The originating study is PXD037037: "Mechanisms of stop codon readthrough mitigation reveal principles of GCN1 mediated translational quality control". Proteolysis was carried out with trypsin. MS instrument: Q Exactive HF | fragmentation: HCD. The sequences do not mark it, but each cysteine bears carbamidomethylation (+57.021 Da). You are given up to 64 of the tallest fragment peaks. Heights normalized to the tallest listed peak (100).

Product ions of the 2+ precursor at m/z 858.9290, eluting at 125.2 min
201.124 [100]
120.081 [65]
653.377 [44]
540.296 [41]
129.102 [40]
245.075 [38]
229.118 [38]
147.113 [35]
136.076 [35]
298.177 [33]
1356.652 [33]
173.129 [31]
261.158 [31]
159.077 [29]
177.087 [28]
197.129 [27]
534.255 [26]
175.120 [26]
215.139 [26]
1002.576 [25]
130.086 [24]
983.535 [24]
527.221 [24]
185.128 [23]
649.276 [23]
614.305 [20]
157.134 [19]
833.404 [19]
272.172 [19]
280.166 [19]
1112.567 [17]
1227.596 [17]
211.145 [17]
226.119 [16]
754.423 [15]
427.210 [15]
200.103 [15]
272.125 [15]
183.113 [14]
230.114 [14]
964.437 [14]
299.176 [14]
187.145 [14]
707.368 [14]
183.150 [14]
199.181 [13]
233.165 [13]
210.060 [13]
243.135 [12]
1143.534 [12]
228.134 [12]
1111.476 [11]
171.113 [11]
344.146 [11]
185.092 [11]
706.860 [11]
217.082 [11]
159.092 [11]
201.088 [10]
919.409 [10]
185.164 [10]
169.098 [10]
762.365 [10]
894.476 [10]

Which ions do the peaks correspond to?
120.081 immonium F, 159.077 y2-H2O, 177.087 y2, 230.114 y3-H2O, 427.210 b4, 540.296 b5, 614.305 b12^2+, 653.377 b6, 754.423 b7, 762.365 b15-NH3^2+, 894.476 b9-H2O, 983.535 b10, 1112.567 b11, 1227.596 b12, 1356.652 b13

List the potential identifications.
AFAHLITTGAQ[Deamidated]DELASA (confidence 0.99)